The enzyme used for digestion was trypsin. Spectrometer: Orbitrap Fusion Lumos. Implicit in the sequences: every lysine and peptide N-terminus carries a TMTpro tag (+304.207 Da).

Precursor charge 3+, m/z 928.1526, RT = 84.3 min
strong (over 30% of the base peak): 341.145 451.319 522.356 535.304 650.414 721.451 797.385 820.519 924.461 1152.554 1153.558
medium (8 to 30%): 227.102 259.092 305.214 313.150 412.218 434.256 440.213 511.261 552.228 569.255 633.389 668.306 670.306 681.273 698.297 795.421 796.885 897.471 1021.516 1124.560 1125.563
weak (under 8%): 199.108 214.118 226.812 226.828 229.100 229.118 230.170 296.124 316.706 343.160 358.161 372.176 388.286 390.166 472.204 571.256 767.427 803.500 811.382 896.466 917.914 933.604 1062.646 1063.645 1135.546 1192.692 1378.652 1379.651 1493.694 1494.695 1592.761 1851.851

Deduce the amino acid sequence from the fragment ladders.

Neutral precursor mass: 2781.436 Da, from m/z 928.1526 at charge 3+.

From the C-terminus, the y series, with water plus one proton (19.018) as its origin:
y1 451.319: +432.301 = K(+304.21)
y2 522.356: +71.037 = A
y3 650.414: +128.058 = Q
y4 721.451: +71.037 = A
y5 820.519: +99.068 = V
y6 933.604: +113.085 = L/I
y7 1062.646: +129.042 = E
MH+ - last y ion: 1719.80 = a gap of unknown composition

b series, read from the N-terminus, starting from a proton (1.007):
b1 434.256: +433.249 = E with the terminal +304.21
b2 535.304: +101.048 = T
b4 795.421: +260.117 = possibly L/I + M(+15.99), or P + Y (order not shown)
b5 924.461: +129.040 = E
b6 1021.516: +97.055 = P
b7 1152.554: +131.038 = M
b9 1378.652: +226.098 = possibly E + P (order not shown)

b 1378.652 plus y 1062.646 differs from the neutral mass plus two protons by 342.15 = a gap of unknown composition

Together the steps give ET(260.117 Da)EPM(226.098 Da)(342.15 Da)ELVAQAK, with each open stretch written as its mass. L is written for L/I.

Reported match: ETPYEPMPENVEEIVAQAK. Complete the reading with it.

260.117 Da is PY, whose residues add up to 260.116.
226.098 Da is PE, whose residues add up to 226.095.
342.15 Da is NVE, whose residues add up to 342.154.
Calculated mass 2781.439 Da; observed 2781.436 Da.

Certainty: very strong
Fragment ions:
451.319 y1
522.356 y2
650.414 y3
721.451 y4
820.519 y5
933.604 y6
1062.646 y7
767.427 y11^2+
434.256 b1
535.304 b2
795.421 b4
924.461 b5
1021.516 b6
1152.554 b7
1378.652 b9
633.389 y3-17
803.500 y5-17
896.466 a5
1124.560 a7
199.108 int. TP
214.118 int. NV
227.102 int. EP
229.100 int. PM
229.118 int. VE
259.092 int. EE
341.145 int. PEN
343.160 int. ENV
358.161 int. VEE
372.176 int. EEI
390.166 int. PYE
440.213 int. PENV
472.204 int. ENVE
569.255 int. PENVE
668.306 int. PMPENV
698.297 int. PENVEE
305.214 tag ion
1063.645 y7 isotope
1125.563 a7 isotope
1153.558 b7 isotope